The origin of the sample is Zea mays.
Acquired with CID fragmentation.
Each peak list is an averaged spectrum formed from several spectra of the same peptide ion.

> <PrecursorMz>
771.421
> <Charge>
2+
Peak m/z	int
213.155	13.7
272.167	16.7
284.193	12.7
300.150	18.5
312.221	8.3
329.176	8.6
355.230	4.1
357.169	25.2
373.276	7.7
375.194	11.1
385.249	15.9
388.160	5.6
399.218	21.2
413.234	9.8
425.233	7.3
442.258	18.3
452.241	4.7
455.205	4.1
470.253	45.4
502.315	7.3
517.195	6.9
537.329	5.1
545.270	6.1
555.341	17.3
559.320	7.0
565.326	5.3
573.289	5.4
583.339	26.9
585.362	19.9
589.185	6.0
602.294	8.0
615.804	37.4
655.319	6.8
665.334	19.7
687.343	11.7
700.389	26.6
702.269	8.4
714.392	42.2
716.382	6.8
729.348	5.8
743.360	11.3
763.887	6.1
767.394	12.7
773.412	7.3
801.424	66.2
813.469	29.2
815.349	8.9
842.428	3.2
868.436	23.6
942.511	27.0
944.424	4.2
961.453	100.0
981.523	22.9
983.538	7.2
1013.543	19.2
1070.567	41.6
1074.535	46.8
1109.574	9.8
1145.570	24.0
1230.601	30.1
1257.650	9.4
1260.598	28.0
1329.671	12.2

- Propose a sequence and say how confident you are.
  {"VLVC[+57.0215]GAELDSLLPR": "firm"}

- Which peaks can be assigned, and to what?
  272.17 y2, 385.25 y3, 585.36 y5, 700.39 y6, 813.47 y7, 942.51 y8, 1013.54 y9, 1070.57 y10, 1230.60 y11, 615.80 y11²⁺, 1329.67 y12, 665.33 y12²⁺, 213.16 b2, 312.22 b3, 729.35 b7, 842.43 b8, 388.16 int. VC[+57.0215]GA

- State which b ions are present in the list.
  b2, b3, b7 and b8.